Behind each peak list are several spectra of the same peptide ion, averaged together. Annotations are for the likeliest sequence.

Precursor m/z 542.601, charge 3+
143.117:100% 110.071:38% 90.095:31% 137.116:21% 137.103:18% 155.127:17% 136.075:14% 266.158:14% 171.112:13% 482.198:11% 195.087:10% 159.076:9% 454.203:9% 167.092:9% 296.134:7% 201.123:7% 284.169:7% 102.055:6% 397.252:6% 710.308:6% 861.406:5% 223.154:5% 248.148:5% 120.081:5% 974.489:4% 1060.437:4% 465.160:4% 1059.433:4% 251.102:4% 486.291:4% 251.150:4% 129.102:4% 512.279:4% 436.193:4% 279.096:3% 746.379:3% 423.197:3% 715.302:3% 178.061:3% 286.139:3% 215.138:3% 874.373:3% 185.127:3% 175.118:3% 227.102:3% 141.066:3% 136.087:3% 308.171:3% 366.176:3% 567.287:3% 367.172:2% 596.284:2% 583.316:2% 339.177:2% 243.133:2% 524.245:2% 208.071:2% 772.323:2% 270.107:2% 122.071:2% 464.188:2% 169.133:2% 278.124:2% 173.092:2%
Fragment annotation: y1 = 155.127 | y2 = 284.169 | y3 = 397.252 | y4 = 512.279 | y5 = 583.316 | y6 = 746.379 | y7 = 861.406 | y8 = 974.489 | b2 = 171.112 | b3 = 286.139 | y1-H2O = 137.116 | y2-H2O = 266.158 | a2 = 143.117 | int(TG-H2O) = 141.066 | int(TG) = 159.076 | int(GH-CO) = 167.092 | int(AT) = 173.092 | int(GH) = 195.087 | int(LE-CO) = 215.138 | int(HI-CO) = 223.154 | int(LE) = 243.133 | int(DY-CO) = 251.102 | int(HI) = 251.150 | int(TGH-H2O) = 278.124 | int(DY) = 279.096 | int(TGH) = 296.134 | int(GHI) = 308.171 | int(HID) = 366.176 | int(ATGH) = 367.172 | int(GHID) = 423.197 | int(DYAD) = 465.160 | imm E = 102.055 | imm H = 110.071 | imm Y = 136.075
Interpretation: GIDATGHIDYADLEK(+8.01)
Conf.: very strong
Modified residues: a heavy SILAC label on K15
Molecular formula: C64[13C]6H108N16[15N]2O26
Theoretical neutral mass: 1624.7824 Da
Matched intensity: 69%
Bonds covered: 10 of 14
Source protein: Serine hydroxymethyltransferase (glyA, P0A825)
Protein positions: 146-160
Stretches of unproven order: G1-I2, A4-H7

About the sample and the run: Sample origin: Escherichia coli. The peptide ions were fragmented by HCD.